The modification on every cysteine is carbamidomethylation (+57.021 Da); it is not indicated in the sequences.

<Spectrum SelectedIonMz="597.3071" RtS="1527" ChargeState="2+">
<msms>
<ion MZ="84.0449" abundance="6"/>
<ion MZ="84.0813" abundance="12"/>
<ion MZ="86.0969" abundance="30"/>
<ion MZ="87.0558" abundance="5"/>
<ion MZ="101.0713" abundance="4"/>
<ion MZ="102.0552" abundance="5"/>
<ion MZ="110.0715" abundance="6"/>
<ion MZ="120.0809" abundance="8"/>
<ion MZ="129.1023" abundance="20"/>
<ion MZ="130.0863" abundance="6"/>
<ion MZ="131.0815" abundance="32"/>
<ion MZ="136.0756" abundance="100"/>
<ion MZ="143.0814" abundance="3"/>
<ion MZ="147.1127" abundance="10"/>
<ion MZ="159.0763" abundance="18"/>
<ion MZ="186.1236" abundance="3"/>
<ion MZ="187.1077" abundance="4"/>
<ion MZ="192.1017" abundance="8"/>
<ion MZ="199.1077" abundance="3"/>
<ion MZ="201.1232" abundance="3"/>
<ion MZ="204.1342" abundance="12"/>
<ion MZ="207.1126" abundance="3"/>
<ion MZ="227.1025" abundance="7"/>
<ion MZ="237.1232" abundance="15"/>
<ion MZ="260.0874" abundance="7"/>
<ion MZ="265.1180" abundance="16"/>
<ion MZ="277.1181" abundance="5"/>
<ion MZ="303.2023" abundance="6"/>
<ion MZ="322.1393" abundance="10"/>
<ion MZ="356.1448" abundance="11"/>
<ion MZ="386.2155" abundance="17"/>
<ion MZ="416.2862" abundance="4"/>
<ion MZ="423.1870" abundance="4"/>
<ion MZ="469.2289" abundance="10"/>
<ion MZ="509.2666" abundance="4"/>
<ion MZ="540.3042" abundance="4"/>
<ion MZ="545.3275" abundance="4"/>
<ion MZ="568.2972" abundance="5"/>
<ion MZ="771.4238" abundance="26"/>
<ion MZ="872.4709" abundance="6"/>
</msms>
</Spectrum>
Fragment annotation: 147.1127 is y1 | 204.1342 is y2 | 303.2023 is y3 | 416.2862 is y4 | 545.3275 is y5 | 771.4238 is y7 | 386.2155 is y7²⁺ | 872.4709 is y8 | 159.0763 is b2 | 322.1393 is b3 | 423.1870 is b4 | 129.1023 is y1-H2O | 130.0863 is y1-NH3 | 186.1236 is y2-H2O | 187.1077 is y2-NH3 | 509.2666 is y9-H2O²⁺ | 131.0815 is a2 | 199.1077 is internal TP | 227.1025 is internal PE | 237.1232 is internal YT-CO | 265.1180 is internal YT | 356.1448 is internal PEE | 469.2289 is internal PEEL | 568.2972 is internal PEELV | 84.0449 is immonium E-H2O | 84.0813 is immonium K-NH3 | 86.0969 is immonium L/I | 102.0552 is immonium E | 136.0756 is immonium Y
Candidate sequences:
  SAYTPEELVGK, probability 99%
Modified residues: none; Precursor error: +1.7 ppm; Share of listed intensity explained: 88%; Bond coverage: 8 of 10; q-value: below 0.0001; From protein: Methionine--tRNA ligase (metG, B6EIY5); Position in protein: 628-638; Species: Aliivibrio salmonicida; Observed mass: 1192.600 Da; Order not fixed by the main ion series: S1-A2, P5-E6

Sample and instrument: organism=Aliivibrio salmonicida LFI1238. Experimental condition: strain: LFI1238; medium: minimal medium with 1% beta-chitin as sole carbon source; time: mid-exponential phase. Proteins were cut into peptides with trypsin. Setup: Q Exactive, HCD.